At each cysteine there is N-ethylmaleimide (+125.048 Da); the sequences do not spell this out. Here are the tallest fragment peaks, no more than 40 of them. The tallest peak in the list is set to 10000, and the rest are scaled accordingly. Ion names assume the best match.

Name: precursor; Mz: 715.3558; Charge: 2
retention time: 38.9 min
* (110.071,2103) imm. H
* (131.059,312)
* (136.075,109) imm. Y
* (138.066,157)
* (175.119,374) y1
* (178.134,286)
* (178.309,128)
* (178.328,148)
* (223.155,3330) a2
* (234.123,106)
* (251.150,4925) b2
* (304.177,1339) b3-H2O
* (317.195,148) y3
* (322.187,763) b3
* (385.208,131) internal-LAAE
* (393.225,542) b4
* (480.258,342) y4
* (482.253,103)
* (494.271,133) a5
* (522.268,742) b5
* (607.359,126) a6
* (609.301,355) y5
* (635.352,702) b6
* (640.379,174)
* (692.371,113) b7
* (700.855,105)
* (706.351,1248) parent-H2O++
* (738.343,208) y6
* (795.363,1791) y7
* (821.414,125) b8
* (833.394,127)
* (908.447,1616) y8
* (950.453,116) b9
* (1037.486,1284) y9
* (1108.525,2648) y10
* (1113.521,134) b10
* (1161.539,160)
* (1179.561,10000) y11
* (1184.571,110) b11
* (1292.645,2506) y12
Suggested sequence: HLAAEIGEEYAAR [confident, 99%]
Mods: none
Calculated monoisotopic mass: 1428.6997 Da
Precursor mass error: -1.9 ppm
Matched intensity: 95%
Precursor neutral mass: 1428.697 Da

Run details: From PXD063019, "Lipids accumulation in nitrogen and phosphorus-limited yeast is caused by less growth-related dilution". Species listed for the study: Yarrowia lipolytica and Rhodotorula toruloides. Sample details: strain: IFO0880; material: cells; method: label-free data-dependent acquisition, Orbitrap Fusion Lumos. Proteolytic enzyme: trypsin. Tandem mass spectra were obtained by HCD.